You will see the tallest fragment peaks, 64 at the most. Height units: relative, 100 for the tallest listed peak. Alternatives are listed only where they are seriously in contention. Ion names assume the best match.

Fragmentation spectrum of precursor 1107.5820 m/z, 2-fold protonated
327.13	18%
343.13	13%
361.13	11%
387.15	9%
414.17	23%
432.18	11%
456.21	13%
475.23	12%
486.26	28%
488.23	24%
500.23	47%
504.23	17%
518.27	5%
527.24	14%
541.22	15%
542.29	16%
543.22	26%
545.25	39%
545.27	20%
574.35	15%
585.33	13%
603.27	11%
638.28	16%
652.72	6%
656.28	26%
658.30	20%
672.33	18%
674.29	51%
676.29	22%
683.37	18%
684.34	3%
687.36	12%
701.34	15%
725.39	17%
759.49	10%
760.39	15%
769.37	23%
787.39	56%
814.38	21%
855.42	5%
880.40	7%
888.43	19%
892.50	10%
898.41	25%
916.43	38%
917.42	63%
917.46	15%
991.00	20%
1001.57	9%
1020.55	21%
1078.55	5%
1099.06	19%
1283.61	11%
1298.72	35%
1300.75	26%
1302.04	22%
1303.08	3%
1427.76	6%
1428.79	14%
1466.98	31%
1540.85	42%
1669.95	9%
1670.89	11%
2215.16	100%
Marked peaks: 343.13 b4-H2O+, 361.13 b4+, 414.17 b5-H2O+, 432.18 b5+, 527.24 b6-H2O+, 545.25 b6+, 574.35 y6+, 656.28 b7-H2O+, 674.29 b7+, 769.37 b8-H2O+, 787.39 b8+, 888.43 a9+, 898.41 b9-H2O+, 916.43 b9+, 1001.57 y10+, 1020.55 y20++, 1099.06 p-NH3++, 1298.72 y13+, 1427.76 y14+, 1540.85 y15+
Rank 1: SSADAIEIEPSINEALLAATAK
Confidence in the match: 0.90
PTMs: none; Chemical formula: C95H160N24O36; Calculated mass: 2213.1427 Da; Precursor error: +3.0 ppm; Source protein: AAA+ ATPase domain-containing protein (CHLRE_03g144967v5, A0A2K3DV76); Measured neutral mass: 2213.149 Da; Stretches of unproven order: A3-D4, P10-I12, N13-L16, L17-K22

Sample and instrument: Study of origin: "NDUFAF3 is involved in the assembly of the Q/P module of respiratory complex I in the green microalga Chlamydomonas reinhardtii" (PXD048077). organism=Chlamydomonas reinhardtii. Sample details: material: purified mitochondria; extract: immunoprecipitation eluate. Digestion: trypsin. The instrument was Q Exactive.